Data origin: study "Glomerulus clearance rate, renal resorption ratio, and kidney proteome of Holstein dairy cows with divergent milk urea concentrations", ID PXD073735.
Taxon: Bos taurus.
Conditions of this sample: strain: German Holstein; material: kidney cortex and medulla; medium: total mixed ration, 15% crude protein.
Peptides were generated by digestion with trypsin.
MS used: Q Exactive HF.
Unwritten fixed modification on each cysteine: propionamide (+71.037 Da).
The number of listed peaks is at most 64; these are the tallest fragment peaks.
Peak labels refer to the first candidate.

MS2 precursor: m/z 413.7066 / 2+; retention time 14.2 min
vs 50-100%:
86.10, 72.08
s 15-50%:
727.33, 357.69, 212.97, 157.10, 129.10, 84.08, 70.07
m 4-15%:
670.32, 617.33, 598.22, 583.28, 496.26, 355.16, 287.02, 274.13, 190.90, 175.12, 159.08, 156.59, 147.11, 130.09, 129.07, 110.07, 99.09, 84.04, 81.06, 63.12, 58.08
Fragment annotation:
| m/z | ion |
|---|---|
| 175.12 | y1 +R |
| 496.26 | y4 +SSF |
| 583.28 | y5 +S |
| 670.32 | y6 +S |
| 727.33 | y7 +G |
| 157.10 | b2 +VG |
| 355.16 | y7-H2O++ |
| 129.10 | a2 |
| 72.08 | imm. V |
Putative peptide: VGSSSSFR
Reliability: confident
Mods: none
Formula: C34H55N11O13
Calculated mass: 825.3981 Da
Precursor mass error: +0.7 ppm
Intensity explained: 44%
Bonds covered: 5 of 7
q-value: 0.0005
Observed mass: 825.399 Da
Stretches of unproven order: S5-F7